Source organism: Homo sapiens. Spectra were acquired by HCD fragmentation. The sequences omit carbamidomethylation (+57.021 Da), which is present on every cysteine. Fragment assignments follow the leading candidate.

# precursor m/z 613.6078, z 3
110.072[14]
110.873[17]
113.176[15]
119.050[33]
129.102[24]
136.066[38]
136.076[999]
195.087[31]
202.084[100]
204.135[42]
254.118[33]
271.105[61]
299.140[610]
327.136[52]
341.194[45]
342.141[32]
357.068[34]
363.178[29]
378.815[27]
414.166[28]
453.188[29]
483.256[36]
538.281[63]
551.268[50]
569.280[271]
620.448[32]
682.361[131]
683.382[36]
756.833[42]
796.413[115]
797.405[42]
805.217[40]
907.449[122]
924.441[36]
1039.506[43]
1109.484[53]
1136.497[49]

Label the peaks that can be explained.
204.135 [y2]; 341.194 [y3]; 569.280 [y6]; 682.361 [y7]; 796.413 [y8]; 1039.506 [y10]; 327.136 [b2]; 414.166 [b3]; 129.102 [y1-H2O]; 907.449 [y9-NH3]; 299.140 [a2]; 195.087 [GH internal]; 202.084 [SN internal]; 110.072 [immonium H]; 136.076 [immonium Y]

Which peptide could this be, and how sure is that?
YYSNSANDQNLGNGHGK
Conf.: 99%
Runners-up: n/a

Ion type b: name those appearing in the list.
b2 and b3.

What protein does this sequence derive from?
Hyaluronan and proteoglycan link protein 3 (HAPLN3, Q96S86), residues 25 to 41.